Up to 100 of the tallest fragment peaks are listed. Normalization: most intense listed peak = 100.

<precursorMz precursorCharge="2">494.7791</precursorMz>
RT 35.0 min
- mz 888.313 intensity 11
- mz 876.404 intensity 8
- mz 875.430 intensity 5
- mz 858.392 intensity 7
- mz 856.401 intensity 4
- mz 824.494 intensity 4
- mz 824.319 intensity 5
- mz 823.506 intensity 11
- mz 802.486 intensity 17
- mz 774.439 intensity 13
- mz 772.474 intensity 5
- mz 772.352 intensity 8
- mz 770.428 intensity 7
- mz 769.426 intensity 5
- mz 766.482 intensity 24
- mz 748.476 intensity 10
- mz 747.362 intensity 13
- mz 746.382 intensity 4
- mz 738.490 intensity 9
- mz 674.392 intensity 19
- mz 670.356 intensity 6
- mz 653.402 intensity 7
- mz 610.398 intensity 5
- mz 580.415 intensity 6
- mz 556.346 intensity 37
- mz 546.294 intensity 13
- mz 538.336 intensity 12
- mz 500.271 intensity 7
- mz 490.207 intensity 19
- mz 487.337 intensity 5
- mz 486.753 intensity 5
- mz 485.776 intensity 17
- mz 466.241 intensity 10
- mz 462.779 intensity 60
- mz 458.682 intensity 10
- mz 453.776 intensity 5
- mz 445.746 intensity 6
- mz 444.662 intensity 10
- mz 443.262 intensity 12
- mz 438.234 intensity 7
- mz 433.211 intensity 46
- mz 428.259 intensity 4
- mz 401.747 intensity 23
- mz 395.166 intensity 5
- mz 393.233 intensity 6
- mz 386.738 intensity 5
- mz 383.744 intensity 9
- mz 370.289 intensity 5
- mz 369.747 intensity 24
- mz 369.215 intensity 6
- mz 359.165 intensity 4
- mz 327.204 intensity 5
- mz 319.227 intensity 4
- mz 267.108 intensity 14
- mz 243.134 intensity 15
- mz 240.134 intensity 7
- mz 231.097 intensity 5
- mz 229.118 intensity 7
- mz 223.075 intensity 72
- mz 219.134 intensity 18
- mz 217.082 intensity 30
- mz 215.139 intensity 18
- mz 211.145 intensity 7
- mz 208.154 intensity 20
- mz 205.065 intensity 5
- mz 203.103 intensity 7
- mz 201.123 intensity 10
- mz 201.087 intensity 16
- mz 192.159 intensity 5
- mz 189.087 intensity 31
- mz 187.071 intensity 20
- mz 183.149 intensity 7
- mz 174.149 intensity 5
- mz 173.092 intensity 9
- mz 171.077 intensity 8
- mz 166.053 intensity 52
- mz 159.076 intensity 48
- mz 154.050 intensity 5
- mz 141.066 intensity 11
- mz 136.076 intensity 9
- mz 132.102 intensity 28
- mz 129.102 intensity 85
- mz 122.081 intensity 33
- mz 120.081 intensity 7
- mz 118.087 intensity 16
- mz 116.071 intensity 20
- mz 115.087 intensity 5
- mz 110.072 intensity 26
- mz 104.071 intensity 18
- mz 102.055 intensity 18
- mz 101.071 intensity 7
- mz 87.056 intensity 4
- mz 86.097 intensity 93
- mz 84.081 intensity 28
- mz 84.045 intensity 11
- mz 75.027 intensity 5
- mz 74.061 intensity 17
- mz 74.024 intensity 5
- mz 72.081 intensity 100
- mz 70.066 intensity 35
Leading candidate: GEKKLPIGM[Oxidation] (99%)
Mods: oxidation on M9 | Monoisotopic mass: 987.5423 Da | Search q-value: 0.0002 | Protein's organism: Homo sapiens | Neutral mass: 987.544 Da | Order taken from the database: G1-E2
Fragment ions: 70.066 immonium P | 84.045 immonium E-H2O | 84.081 immonium K-NH3 | 86.097 immonium L/I | 102.055 immonium E | 159.076 a2 | 166.053 y1 | 187.071 b2 | 205.065 y2-H2O | 223.075 y2 | 327.204 b6++ | 369.215 y4-CH4SO | 369.747 y7-CH4SO++ | 383.744 b7++ | 393.233 y7-NH3++ | 401.747 y7++ | 433.211 y4 | 443.262 b4 | 462.779 precursor-CH4SO++ | 485.776 precursor-H2O++ | 538.336 b5-H2O | 546.294 y5 | 556.346 b5 | 653.402 b6 | 674.392 y6 | 738.490 a7 | 748.476 b7-H2O | 766.482 b7 | 802.486 y7 | 823.506 b8

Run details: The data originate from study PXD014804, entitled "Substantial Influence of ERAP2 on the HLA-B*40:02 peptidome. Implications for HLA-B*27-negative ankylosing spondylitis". Biological source: Homo sapiens. The sample: strain: HMy2.C1R transfected with HLA-B*40:02; material: B lymphoblastoid cells; extract: HLA class I-bound peptides (W6/32 immunoaffinity, acid elution). Proteolytic digestion was not part of the sample preparation. Peptides were fragmented with HCD and the spectra were recorded on Q Exactive.